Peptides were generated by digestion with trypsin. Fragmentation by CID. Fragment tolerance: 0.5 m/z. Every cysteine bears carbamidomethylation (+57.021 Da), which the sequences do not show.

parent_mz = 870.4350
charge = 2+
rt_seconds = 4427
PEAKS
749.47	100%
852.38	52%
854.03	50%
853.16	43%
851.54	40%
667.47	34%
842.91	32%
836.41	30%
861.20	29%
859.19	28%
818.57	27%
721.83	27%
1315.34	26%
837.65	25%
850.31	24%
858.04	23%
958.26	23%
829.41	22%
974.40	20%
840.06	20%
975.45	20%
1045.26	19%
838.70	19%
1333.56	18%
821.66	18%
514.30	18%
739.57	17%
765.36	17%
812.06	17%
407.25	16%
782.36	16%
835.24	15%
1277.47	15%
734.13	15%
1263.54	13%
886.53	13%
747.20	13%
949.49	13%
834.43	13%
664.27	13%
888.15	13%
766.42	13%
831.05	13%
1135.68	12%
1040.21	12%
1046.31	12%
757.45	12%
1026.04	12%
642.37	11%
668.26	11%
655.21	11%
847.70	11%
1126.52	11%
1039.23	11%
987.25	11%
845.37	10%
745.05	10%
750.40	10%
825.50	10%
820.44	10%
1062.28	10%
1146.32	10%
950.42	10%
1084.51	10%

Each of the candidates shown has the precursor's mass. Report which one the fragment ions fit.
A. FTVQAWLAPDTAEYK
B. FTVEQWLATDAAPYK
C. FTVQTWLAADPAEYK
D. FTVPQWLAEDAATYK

B - FTVEQWLATDAAPYK. Matched b and y ions by option: 0 for A, 9 for B, 0 for C and 1 for D.

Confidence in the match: very strong
Identified fragments:
mz,ion
407.25,y3
664.27,y6
765.36,y7
836.41,y8
949.49,y9
950.42,y9 iso1
1135.68,y10
1263.54,y11
1333.56,b12